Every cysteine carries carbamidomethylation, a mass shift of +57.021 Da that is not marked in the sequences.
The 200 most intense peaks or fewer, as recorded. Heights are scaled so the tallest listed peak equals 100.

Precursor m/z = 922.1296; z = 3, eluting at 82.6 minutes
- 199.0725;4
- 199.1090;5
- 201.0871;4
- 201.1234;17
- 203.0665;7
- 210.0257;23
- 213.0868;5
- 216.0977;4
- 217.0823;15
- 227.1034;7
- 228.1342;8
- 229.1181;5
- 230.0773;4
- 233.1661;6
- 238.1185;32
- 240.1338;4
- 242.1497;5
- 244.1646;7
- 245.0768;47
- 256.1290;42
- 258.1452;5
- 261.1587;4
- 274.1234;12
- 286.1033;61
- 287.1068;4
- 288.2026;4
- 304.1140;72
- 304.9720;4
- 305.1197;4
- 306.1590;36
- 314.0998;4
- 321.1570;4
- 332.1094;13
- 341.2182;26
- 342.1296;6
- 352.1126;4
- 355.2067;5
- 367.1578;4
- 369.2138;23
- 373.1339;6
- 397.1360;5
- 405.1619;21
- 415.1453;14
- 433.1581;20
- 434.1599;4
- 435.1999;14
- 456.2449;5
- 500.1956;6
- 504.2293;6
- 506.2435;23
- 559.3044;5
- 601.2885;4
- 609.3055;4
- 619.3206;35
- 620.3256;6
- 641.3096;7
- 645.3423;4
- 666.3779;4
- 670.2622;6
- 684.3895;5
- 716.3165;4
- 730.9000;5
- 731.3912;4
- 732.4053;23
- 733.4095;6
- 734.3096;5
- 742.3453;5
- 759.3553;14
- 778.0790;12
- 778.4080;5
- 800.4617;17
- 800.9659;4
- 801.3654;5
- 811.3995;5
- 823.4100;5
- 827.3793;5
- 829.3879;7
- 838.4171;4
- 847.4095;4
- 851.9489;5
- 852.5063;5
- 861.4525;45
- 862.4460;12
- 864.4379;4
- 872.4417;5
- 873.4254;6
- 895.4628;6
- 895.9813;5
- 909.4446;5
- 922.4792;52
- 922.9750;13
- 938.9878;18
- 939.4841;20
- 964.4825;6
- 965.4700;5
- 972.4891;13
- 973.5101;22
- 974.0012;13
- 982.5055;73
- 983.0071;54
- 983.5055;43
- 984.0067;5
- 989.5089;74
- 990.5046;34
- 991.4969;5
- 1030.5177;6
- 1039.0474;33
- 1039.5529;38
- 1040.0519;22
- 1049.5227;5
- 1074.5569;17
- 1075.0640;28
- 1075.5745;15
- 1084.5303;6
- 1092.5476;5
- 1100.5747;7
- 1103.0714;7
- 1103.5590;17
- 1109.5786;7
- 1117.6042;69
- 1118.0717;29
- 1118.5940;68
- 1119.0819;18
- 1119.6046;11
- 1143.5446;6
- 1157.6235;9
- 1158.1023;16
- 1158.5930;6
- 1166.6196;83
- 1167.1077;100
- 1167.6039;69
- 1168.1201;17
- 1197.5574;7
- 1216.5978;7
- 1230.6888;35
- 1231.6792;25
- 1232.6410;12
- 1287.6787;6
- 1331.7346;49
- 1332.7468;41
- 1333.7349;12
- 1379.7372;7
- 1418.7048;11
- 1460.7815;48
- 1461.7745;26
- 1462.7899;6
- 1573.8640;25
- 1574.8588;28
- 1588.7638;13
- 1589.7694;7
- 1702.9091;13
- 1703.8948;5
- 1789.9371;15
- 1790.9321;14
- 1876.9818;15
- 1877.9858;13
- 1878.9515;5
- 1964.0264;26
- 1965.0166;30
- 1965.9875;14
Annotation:
m/z 1166.6196: y21^2+
m/z 989.5089: y8
m/z 982.5055: y17^2+
m/z 304.1140: b3
m/z 1117.6042: y9
m/z 286.1033: b3-H2O
m/z 983.0071: y17^2+ iso1
m/z 1331.7346: y11
m/z 1460.7815: y12
m/z 245.0768: int. DE
m/z 861.4525: y7
m/z 983.5055: y17^2+ iso2
m/z 256.1290: int. PSA
m/z 1332.7468: y11 iso1
m/z 1039.5529: y18^2+ iso1
m/z 306.1590: y2
m/z 619.3206: y5
m/z 1230.6888: y10
m/z 990.5046: y8 iso1
m/z 1039.0474: y18^2+
m/z 238.1185: int. PSA-H2O
m/z 1965.0166: y17 iso1
m/z 1118.0717: y20^2+
m/z 1075.0640: y19^2+ iso1
m/z 1574.8588: y13 iso1
m/z 1964.0264: y17
m/z 1461.7745: y12 iso1
m/z 1573.8640: y13
m/z 732.4053: y6
m/z 506.2435: y4
m/z 369.2138: int. PSAI
m/z 1040.0519: y18^2+ iso2
m/z 973.5101: y17-H2O^2+
m/z 405.1619: a4
m/z 939.4841: y16^2+ iso1
m/z 433.1581: b4
m/z 938.9878: y16^2+
m/z 1074.5569: y19^2+
m/z 201.1234: int. IS
m/z 1158.1023: y21-NH3^2+
m/z 1876.9818: y16
m/z 1075.5745: y19^2+ iso2
m/z 1789.9371: y15
m/z 217.0823: int. SE
m/z 1790.9321: y15 iso1
m/z 415.1453: b4-H2O
m/z 435.1999: y3
m/z 1877.9858: y16 iso1
m/z 1702.9091: y14
m/z 332.1094: int. SDE
m/z 972.4891: y8-NH3
m/z 203.0665: int. SD
m/z 1100.5747: y9-NH3
m/z 1109.5786: y20-NH3^2+
m/z 227.1034: int. EP
m/z 1462.7899: y12 iso2
m/z 733.4095: y6 iso1
m/z 670.2622: b7-H2O
m/z 895.4628: y15^2+
m/z 620.3256: y5 iso1
m/z 1030.5177: y18-NH3^2+
m/z 342.1296: int. DEP
m/z 456.2449: int. PSAIS
m/z 801.3654: b8
m/z 984.0067: y17^2+ iso3
m/z 199.1090: int. EP-CO
m/z 730.9000: y12^2+
m/z 851.9489: y14^2+
m/z 559.3044: y9^2+
m/z 305.1197: b3 iso1
m/z 666.3779: y11^2+
m/z 314.0998: int. SDE-H2O
m/z 287.1068: b3-H2O iso1
m/z 201.0871: int. AE
m/z 199.0725: int. SE-H2O
m/z 434.1599: b4 iso1
Top candidate: TSDEPSAISSSELETLKQEILAEMR
Match confidence: 90%
Explained intensity: 66%; Bonds covered: 21 of 24; Stretches of unproven order: T1-D3, M24-R25

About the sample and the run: Organism: Dreissena polymorpha. The digesting enzyme was trypsin. Mass spectrometer used: Q Exactive.